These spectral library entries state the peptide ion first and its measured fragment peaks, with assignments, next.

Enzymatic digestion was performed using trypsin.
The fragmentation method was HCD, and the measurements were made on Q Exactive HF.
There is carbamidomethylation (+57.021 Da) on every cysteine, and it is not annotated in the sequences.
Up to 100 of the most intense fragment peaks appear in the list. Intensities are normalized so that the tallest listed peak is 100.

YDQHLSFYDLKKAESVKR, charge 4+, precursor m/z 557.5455
153.0039 3
160.0433 11
173.1290 3 int LS-CO
175.1195 45 y1+
178.0533 9
184.9761 7
192.0147 10
201.1239 12 int LS
207.1131 22 int SF-CO
208.5196 5
210.0256 80
212.0214 38
220.1187 3
221.1035 10
223.1553 11 int HL-CO
233.0925 10
235.1075 7 int SF
242.1870 15 int LK
244.0931 3 int DQ
245.1625 6 y4++
248.1144 4
249.0977 24
251.1033 18 a2+
251.1500 16 int HL
253.0016 6
254.9977 6
257.1977 10 int KK
266.1244 7 int QH
279.0979 23 b2+
283.1455 4
286.1864 3 y2-NH3+
303.2155 13 y2+
307.0253 4
327.9963 3
344.0122 23
346.0074 44
353.5610 16 y9+++
362.1829 3
363.1400 9
379.2108 3 int QHL
381.1514 25 int DQH
391.9040 3 y10+++
400.7353 3 y7-NH3++
402.2826 8 y3+
409.2480 26 y7++
426.1661 11 int FYD
431.2061 3
432.2066 3
448.2261 3
449.2159 3
464.7827 3 y8-NH3++
466.2432 3 int QHLS
473.2968 33 y8++
489.3149 31 y4+
494.2372 10 int DQHL
499.1931 2
513.2007 7 int SFYD
516.2231 15 a4+
529.8396 27 y9++
544.2172 16 b4+
581.2738 10
587.3517 23 y10++
607.6733 9 y15+++
608.0080 12 y15+++ iso1
618.3585 31 y5+
626.2797 2
629.3065 3 a5+
643.3857 3
644.3687 6
644.6890 3
645.0190 7
657.2976 11 b5+
660.3804 3
668.8845 24 y11++
671.3823 3 y6-H2O+
672.3790 8
683.0329 3
688.7067 4 y17+++
689.3946 100 y6+
710.3245 4
726.3240 10 b6-H2O+
727.3151 11
742.4175 11 y12++
744.3362 14 b6+
763.3357 6
776.9307 6 y13-H2O++
785.9306 30 y13++
800.4705 3 y7-NH3+
817.4899 89 y7+
842.4734 14 y14++
846.3939 3
873.3873 14 b7-H2O+
874.3755 11 b7-NH3+
891.3990 9 b7+
911.0104 3 y15++
945.5847 20 y8+
1006.4261 9
1058.6622 7 y9+
1169.4904 3 b9+
1173.7024 5 y10+
Assignment confidence: high

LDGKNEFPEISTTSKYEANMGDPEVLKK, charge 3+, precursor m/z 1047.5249
216.1361 7 int SK
217.0837 4
227.1042 20 int PE
229.1197 4 b2+
230.1153 8
242.1890 8 int LK
244.0941 7 int NE
268.1307 8 b3-H2O+
275.2098 17 y2+
276.1397 8
283.1415 12
300.1226 6
301.1541 4 int DGK
307.0627 5
311.1371 5
326.1733 14 int PEV
335.0583 13
340.1908 8 int PEI
388.2944 16 y3+
391.1627 9 int NEF
396.2285 8 b4-H2O+
414.2391 6 b4+
416.2654 17
429.2127 4 int GKNE
436.1053 12
439.2556 8
487.3620 9 y4+
510.2696 7 b5-H2O+
511.2591 6 b5-NH3+
528.2842 11 b5+
567.3544 9 int PEVLK
576.2853 6
611.3108 5
618.3287 6
627.7877 14
639.3165 4 b6-H2O+
640.3031 6 b6-NH3+
641.3202 5
657.3298 15 b6+
669.3135 5
691.3117 4
705.3309 6
713.4619 100 y6+
742.3632 4
759.3822 4
776.3987 6 a7+
781.3942 18
786.3858 7 b7-H2O+
787.3749 8 b7-NH3+
803.3126 5
804.4005 32 b7+
806.3864 5
844.4646 7
845.3265 7
845.8397 5
885.5173 12 y8+
896.4210 6
897.4363 5 b16-NH3++
971.8257 4
983.4518 11
996.4377 4
999.5012 9 y18++
1016.5558 10 y9+
1030.5037 9 b9+
1038.5067 11
1056.5458 5
1070.4861 10
1100.5066 4
1130.6008 12 y10+
1136.5590 6
1143.5693 9 b10+
1157.5222 12
1160.5839 6 y21-NH3++
1169.1021 33 y21++
1170.5712 7
1201.6396 15 y11+
1206.5360 5
1207.5876 7
1214.5734 11 b22++
1236.5610 5
1242.6384 12 y22++
1254.5696 80 b23-NH3++
1285.5488 6
1288.6091 4
1307.1548 5 y23++
1307.6235 7
1330.6780 14 y12+
1331.6633 11 b12+
1352.6119 6
1355.6261 19
1364.1752 8 y24++
1451.6198 5
1452.6995 5
1493.7390 21 y13+
1592.6124 9
1624.7264 14
1689.6693 53
1708.8668 6 y15+
1771.7988 5
1997.9966 5 y18+
Assignment confidence: high

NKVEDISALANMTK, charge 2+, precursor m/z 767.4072
129.1035 95 y1-H2O+
134.9940 6
136.0775 4
147.1140 14 y1+
150.9897 5
178.0542 15
184.1100 18
198.1253 17
209.0938 63
210.0269 64
211.0100 4
225.1366 13 b2-H2O+
226.1206 69 b2-NH3+
230.0089 5
243.1474 64 b2+
248.1626 19 y2+
256.1667 4 int ALA
284.9787 4
299.1737 4 int LAN
302.9865 7
303.4401 7
306.0076 100
307.1803 24
324.2058 18 b3-H2O+
325.1893 15 b3-NH3+
342.2170 54 b3+
344.1497 5 int VED
344.9990 19
379.2038 8 y3+
471.2595 8 b4+
493.2466 32 y4+
564.2900 28 y5+
677.3698 17 y6+
699.3722 5 b6+
710.3788 4 y13++
748.4081 13 y7+
758.8995 6 parent-NH3++
786.4109 4 b7+
835.4384 46 y8+
948.5213 20 y9+
1041.0587 6
1041.3346 7
1063.5566 21 y10+
1192.5981 65 y11+
1291.6702 44 y12+
Assignment confidence: fairly high

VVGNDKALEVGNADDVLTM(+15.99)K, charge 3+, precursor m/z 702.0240
147.1134 4 y1+
159.0920 29
169.0976 8
170.0605 18
171.1497 100 a2+
172.0721 11
183.1133 3
185.0919 2
185.1290 2
187.0879 6
199.1444 31 b2+
201.1234 3
204.1144 11
210.0261 6
219.0264 12
221.0230 3
226.1194 13
230.1506 7 y2-CH4SO+
243.1093 3 int GNA
244.1306 7
271.1420 3 int VGN
287.0988 3 int GND
288.1709 3
294.1488 17 y2+
299.1393 38
302.1003 2 int ADD
309.1562 3
316.1642 10
323.1353 3
330.1303 3 int DDV
331.1978 14 y3-CH4SO+
379.2011 3
380.1577 3
386.1683 3 int VGND
395.1961 33 y3+
401.1679 2 int ADDV
415.1960 7 int GNDK
444.2844 13 y4-CH4SO+
468.2213 9
469.2079 3
485.2393 2 b5+
486.2330 14
508.2805 19 y4+
535.7748 6
543.3495 9 y5-CH4SO+
544.7802 36
585.3013 3
599.3148 12
607.3517 12 y5+
658.3807 7 y6-CH4SO+
666.3600 6 b7-H2O+
667.3484 3 b7-NH3+
684.0399 3
684.3717 9 b7+
685.3667 3
698.3821 3
700.3710 2
705.3696 10
722.3806 14 y6+
728.3606 18
762.3936 13
773.4093 17 y7-CH4SO+
774.4016 6
797.4587 10 b8+
810.4093 3 y15++
821.4102 3
827.4247 18
837.4044 22 y7+
844.4436 7 y8-CH4SO+
863.4358 3
884.4471 3
885.4363 2
908.4494 14 y8+
910.4462 3
920.4587 19
926.4946 30 b9+
944.9656 3 y18-NH3++
953.4850 6
958.4879 5 y9-CH4SO+
983.5186 2
991.4938 17
998.4857 8
1015.5074 15 y10-CH4SO+
1017.5002 2
1022.4857 6 y9+
1025.5359 3
1044.5070 5
1044.7645 3
1062.4768 6 y10-NH3+
1063.4994 8
1071.5236 3
1079.5042 20 y10+
1082.5680 3 b11+
1088.5492 93
1097.5536 3
1114.5789 6 y11-CH4SO+
1178.5786 6 y11+
1243.6301 3
1291.6162 2
1491.7104 3
Assignment confidence: high

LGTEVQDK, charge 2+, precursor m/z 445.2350
70.0660 3
72.0816 3 immonium V
73.0476 5
74.0608 7 immonium T
84.0451 5 immonium E-H2O
84.0815 12 immonium K-NH3
86.0972 100 immonium L/I
91.0581 21
101.0715 3 immonium Q
102.0558 3 immonium E
129.1027 11 y1-H2O+
130.0870 3 y1-NH3+
141.0659 2 int GT-H2O
143.1181 7 a2+
147.1131 7 y1+
149.0455 5
159.0769 3 int GT
167.0560 15
171.1132 12 b2+
175.1199 1
185.0924 2
203.1031 4 int TE-CO
208.2929 1
210.0259 3
211.1074 1
213.0875 3 int TE-H2O
223.0636 2
225.0428 4
228.1350 4 int VQ
231.0982 5 int TE
244.0943 3 int QD
244.1309 1 y2-H2O+
248.1614 1
254.1507 2 b3-H2O+
262.1398 10 y2+
270.1090 6 int GTE-H2O
288.1185 4 int GTE
330.1691 2 int TEV
341.0181 6
342.9978 3
343.1641 3 int VQD
359.0290 54
369.1782 3
370.6862 2
372.1879 7 y3-H2O+
373.1716 10 y3-NH3+
379.6886 13 y7-H2O++
387.1887 3 int GTEV
390.1985 8 y3+
436.2348 1 parent-H2O++
489.2682 13 y4+
600.3020 2 y5-H2O+
612.2645 1
618.3102 5 y5+
719.3619 5 y6+
758.3693 6 y7-H2O+
776.3792 9 y7+
Assignment confidence: high